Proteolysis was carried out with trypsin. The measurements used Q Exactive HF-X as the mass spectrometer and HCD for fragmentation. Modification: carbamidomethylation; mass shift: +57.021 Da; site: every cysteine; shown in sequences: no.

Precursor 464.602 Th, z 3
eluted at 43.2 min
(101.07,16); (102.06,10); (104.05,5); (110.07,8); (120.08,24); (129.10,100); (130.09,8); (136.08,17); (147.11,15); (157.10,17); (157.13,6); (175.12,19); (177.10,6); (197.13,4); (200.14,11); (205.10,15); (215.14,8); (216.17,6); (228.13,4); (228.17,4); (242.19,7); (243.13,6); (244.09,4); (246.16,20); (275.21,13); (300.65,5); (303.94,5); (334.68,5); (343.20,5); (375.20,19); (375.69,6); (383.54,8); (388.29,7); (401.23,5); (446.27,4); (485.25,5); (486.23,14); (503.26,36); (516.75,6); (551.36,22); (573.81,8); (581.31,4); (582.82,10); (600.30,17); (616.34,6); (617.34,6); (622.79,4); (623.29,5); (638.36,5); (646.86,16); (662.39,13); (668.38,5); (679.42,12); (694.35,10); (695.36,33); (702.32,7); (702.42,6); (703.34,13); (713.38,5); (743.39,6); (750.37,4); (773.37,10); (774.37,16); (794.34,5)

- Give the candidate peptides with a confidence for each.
  1. VKENELQYLKK 99%

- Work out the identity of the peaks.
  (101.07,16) [imm. Q]; (102.06,10) [imm. E]; (104.05,5) [?]; (110.07,8) [?]; (120.08,24) [?]; (129.10,100) [y(1)-H2O+]; (130.09,8) [y(1)-NH3+]; (136.08,17) [imm. Y]; (147.11,15) [y(1)+]; (157.10,17) [?]; (157.13,6) [?]; (175.12,19) [?]; (177.10,6) [?]; (197.13,4) [?]; (200.14,11) [?]; (205.10,15) [?]; (215.14,8) [?]; (216.17,6) [?]; (228.13,4) [?]; (228.17,4) [b(2)+]; (242.19,7) [?]; (243.13,6) [?]; (244.09,4) [?]; (246.16,20) [?]; (275.21,13) [y(2)+]; (300.65,5) [b(5)++]; (303.94,5) [?]; (334.68,5) [?]; (343.20,5) [?]; (375.20,19) [?]; (375.69,6) [?]; (383.54,8) [?]; (388.29,7) [y(3)+]; (401.23,5) [?]; (446.27,4) [?]; (485.25,5) [?]; (486.23,14) [?]; (503.26,36) [?]; (516.75,6) [?]; (551.36,22) [y(4)+]; (573.81,8) [y(9)-H2O++]; (581.31,4) [?]; (582.82,10) [y(9)++]; (600.30,17) [b(5)+]; (616.34,6) [?]; (617.34,6) [?]; (622.79,4) [?]; (623.29,5) [?]; (638.36,5) [y(10)-NH3++]; (646.86,16) [y(10)++]; (662.39,13) [y(5)-NH3+]; (668.38,5) [?]; (679.42,12) [y(5)+]; (694.35,10) [?]; (695.36,33) [?]; (702.32,7) [?]; (702.42,6) [?]; (703.34,13) [?]; (713.38,5) [b(6)+]; (743.39,6) [?]; (750.37,4) [?]; (773.37,10) [?]; (774.37,16) [?]; (794.34,5) [?]
Likely also present: KLEESDALQEAR [z=3] - 175.12 (y(1)+), 242.19 (b(2)+), 246.16 (y(2)+), 375.20 (y(3)+), 503.26 (y(4)+), 616.34 (y(5)+), 773.37 (b(7)+)